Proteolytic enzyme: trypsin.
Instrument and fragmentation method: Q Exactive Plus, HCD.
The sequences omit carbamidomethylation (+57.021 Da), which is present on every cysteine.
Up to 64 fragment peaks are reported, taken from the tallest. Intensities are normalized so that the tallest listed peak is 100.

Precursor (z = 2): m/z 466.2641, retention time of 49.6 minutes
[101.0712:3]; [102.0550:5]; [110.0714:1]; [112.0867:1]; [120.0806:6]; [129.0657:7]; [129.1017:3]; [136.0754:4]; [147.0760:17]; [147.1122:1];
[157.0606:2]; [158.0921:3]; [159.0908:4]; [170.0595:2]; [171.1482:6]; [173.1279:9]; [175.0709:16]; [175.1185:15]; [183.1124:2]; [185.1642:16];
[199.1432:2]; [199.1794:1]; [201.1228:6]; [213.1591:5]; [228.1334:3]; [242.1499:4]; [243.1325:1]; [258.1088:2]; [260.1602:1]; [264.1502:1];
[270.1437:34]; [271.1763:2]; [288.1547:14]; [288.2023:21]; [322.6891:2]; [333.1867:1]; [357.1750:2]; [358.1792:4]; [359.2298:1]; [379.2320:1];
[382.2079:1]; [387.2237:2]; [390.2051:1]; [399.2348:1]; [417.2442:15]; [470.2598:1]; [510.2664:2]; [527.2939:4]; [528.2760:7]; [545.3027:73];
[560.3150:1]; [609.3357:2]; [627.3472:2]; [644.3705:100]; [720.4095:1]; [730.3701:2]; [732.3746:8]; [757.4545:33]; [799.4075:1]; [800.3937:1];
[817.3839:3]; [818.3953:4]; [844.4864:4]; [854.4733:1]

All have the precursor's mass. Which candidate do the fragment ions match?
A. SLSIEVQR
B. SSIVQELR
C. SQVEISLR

Best fit: B
b and y ions with a match: 6 for A, 12 for B and 3 for C.

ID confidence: 0.99
Annotation:
| m/z | ion |
|---|---|
| 101.0712 | Imm-Q |
| 102.0550 | Imm-E |
| 112.0867 | Imm-R-NH3 |
| 147.0760 | a2+ |
| 157.0606 | b2-H2O+ |
| 158.0921 | y1-NH3+ |
| 173.1279 | int. SI-CO |
| 175.0709 | b2+ |
| 175.1185 | y1+ |
| 183.1124 | int. SI-H2O |
| 185.1642 | int. IV-CO |
| 201.1228 | int. SI |
| 213.1591 | int. IV |
| 228.1334 | int. VQ |
| 243.1325 | int. EL |
| 258.1088 | int. QE |
| 260.1602 | a3+ |
| 264.1502 | y4-H2O++ |
| 270.1437 | b3-H2O+ |
| 271.1763 | y2-NH3+ |
| 288.1547 | b3+ |
| 288.2023 | y2+ |
| 322.6891 | y5++ |
| 357.1750 | int. VQE |
| 359.2298 | a4+ |
| 379.2320 | y6++ |
| 387.2237 | b4+ |
| 399.2348 | y3-H2O+ |
| 417.2442 | y3+ |
| 470.2598 | int. IVQE |
| 527.2939 | y4-H2O+ |
| 528.2760 | y4-NH3+ |
| 545.3027 | y4+ |
| 627.3472 | y5-NH3+ |
| 644.3705 | y5+ |
| 757.4545 | y6+ |
| 844.4864 | y7+ |